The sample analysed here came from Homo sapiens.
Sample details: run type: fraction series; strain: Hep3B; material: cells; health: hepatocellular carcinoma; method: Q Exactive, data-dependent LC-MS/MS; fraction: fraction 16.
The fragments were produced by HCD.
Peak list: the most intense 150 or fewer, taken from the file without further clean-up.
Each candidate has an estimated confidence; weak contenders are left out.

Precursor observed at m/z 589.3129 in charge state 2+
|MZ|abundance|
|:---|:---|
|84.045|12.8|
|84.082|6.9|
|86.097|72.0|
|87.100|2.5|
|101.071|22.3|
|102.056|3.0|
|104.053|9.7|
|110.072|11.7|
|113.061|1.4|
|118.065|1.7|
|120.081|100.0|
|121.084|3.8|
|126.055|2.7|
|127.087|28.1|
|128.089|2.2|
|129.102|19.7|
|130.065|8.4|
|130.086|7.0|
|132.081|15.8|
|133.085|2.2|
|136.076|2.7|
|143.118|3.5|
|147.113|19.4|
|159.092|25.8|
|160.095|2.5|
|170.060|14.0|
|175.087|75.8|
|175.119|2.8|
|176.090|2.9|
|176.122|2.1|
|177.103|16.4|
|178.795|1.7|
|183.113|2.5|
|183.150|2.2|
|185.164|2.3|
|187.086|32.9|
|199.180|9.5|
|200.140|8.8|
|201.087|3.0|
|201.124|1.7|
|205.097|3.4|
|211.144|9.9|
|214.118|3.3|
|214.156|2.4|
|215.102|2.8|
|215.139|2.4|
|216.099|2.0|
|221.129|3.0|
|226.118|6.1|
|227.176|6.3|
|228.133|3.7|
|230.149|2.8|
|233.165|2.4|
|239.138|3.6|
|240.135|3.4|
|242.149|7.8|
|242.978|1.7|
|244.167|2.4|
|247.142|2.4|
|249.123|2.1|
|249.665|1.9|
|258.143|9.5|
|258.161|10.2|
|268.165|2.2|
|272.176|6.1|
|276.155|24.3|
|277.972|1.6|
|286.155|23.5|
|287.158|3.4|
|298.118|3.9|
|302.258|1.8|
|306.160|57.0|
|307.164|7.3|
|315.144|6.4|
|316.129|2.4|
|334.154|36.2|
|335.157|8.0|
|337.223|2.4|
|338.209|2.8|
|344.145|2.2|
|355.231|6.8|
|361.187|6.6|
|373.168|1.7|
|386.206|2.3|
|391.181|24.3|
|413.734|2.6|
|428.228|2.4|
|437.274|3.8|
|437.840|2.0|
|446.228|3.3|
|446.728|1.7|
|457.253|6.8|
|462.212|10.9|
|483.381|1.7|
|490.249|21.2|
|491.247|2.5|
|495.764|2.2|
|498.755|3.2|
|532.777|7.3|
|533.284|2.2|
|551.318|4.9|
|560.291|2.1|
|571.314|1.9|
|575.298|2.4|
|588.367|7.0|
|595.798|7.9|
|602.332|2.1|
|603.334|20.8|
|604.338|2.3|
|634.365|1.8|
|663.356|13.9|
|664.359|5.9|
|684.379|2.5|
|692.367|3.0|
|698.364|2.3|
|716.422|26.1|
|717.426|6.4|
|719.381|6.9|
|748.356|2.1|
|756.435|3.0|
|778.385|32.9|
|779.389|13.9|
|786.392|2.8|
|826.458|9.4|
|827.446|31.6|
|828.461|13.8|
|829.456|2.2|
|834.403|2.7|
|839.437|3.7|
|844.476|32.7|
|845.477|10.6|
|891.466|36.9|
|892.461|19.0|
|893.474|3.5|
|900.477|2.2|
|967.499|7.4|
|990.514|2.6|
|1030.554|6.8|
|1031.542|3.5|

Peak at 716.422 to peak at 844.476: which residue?
Here the gap is 128.054, a match for glutamine (Q) with its residue mass of 128.059.

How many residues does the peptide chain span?
The peptide has 9 residues.

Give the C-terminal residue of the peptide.
Lysine, written K.

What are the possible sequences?
FWQLIVDEK (probable)

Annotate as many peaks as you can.
84.045 is immonium E-H2O; 84.082 is immonium K-NH3; 86.097 is immonium L/I; 87.100 is immonium L/I iso1; 101.071 is immonium Q; 102.056 is immonium E; 120.081 is immonium F; 121.084 is immonium F iso1; 129.102 is y1-H2O; 130.086 is y1-NH3; 147.113 is y1; 159.092 is immonium W; 160.095 is immonium W iso1; 199.180 is int LI-CO; 214.156 is int QL-CO; 215.102 is int VD; 227.176 is int LI; 242.149 is int QL; 258.143 is y2-H2O; 276.155 is y2; 306.160 is a2; 307.164 is a2 iso1; 315.144 is int WQ; 334.154 is b2; 335.157 is b2 iso1; 344.145 is int VDE; 355.231 is int QLI; 373.168 is y3-H2O; 391.181 is y3; 413.734 is y7-H2O++; 428.228 is int WQL; 462.212 is b3; 490.249 is y4; 575.298 is b4; 603.334 is y5; 604.338 is y5 iso1; 716.422 is y6; 717.426 is y6 iso1; 826.458 is y7-H2O; 827.446 is y7-NH3; 844.476 is y7; 845.477 is y7 iso1; 1030.554 is y8

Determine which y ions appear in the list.
y1, y2, y3, y4, y5, y6, y7 and y8.